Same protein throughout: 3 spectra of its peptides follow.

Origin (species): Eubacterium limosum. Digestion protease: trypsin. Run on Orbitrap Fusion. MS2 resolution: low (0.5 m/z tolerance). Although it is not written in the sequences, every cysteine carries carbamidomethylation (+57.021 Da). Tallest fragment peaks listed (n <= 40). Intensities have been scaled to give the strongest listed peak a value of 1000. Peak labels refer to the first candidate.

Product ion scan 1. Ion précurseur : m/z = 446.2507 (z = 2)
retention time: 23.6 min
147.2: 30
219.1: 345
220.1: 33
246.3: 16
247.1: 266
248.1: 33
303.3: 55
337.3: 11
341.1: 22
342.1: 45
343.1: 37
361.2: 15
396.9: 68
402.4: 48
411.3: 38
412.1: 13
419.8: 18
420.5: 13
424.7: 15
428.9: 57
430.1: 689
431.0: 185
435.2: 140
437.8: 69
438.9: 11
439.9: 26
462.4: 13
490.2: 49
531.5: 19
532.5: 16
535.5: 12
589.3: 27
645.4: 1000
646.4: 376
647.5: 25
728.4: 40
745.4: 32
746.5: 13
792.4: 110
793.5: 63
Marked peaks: [(147.2, "y1+ +K"), (303.3, "y3+ +GV"), (402.4, "y4+ +V"), (645.4, "y6+ +NE"), (792.4, "y7+ +F"), (396.9, "y7++"), (247.1, "b2+ +VF"), (361.2, "b3+ +N"), (490.2, "b4+ +E"), (589.3, "b5+ +V"), (745.4, "b7+ +GV"), (728.4, "b7-NH3+"), (219.1, "a2+"), (746.5, "b7+ isotope"), (793.5, "y7+ isotope")]
Matches:
* VFNEVGVK [99%]

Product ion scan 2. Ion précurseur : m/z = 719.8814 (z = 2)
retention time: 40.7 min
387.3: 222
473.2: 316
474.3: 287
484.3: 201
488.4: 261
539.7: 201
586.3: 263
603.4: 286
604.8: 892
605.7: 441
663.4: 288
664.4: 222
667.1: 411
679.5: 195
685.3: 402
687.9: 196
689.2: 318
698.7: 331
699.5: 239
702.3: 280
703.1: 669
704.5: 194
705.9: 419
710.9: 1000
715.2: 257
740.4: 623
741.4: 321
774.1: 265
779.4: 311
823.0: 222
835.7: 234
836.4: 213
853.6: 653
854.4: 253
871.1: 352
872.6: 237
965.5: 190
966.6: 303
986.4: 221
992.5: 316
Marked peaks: [(387.3, "y3+ +VLR"), (603.4, "y5+ +ES"), (740.4, "y6+ +H"), (853.6, "y7+ +I"), (966.6, "y8+ +L"), (604.8, "y10++ +IE"), (473.2, "b4+"), (586.3, "b5+ +L"), (836.4, "b7+ +IH"), (965.5, "b8+ +E"), (710.9, "p-H2O++"), (741.4, "y6+ isotope"), (854.4, "y7+ isotope")]
Matches:
* DDIELIHESVLR [99%]

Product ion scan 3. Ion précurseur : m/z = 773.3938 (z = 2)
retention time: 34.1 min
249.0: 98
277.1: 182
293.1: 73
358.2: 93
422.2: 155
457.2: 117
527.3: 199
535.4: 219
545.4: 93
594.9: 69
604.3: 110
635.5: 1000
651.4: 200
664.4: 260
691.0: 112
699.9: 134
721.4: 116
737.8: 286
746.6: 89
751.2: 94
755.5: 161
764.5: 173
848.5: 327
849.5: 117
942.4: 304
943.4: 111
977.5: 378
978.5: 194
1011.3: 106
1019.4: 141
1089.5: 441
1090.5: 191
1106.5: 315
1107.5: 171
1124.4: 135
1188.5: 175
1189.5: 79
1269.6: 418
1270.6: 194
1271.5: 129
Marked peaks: [(422.2, "y3+ +FKK"), (535.4, "y4+ +L"), (664.4, "y5+ +E"), (848.5, "y7+ +AL"), (977.5, "y8+ +E"), (1106.5, "y9+ +E"), (1269.6, "y10+ +Y"), (635.5, "y10++"), (699.9, "y11++ +E"), (277.1, "b2+ +FE"), (1011.3, "b8+"), (1124.4, "b9+ +L"), (751.2, "b6-H2O+"), (249.0, "a2+"), (764.5, "p-H2O++"), (849.5, "y7+ isotope"), (978.5, "y8+ isotope"), (1107.5, "y9+ isotope"), (1270.6, "y10+ isotope")]
Matches:
* FEYEEALELFKK [99%]

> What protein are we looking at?
Trimethylamine methyltransferase (B2M23_02255, A0AAC9QRJ9).

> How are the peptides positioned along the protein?
DDIELIHESVLR (14-25), VFNEVGVK (26-33), FEYEEALELFKK (34-45).

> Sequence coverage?
covered=32; length=484 residues; coverage=7%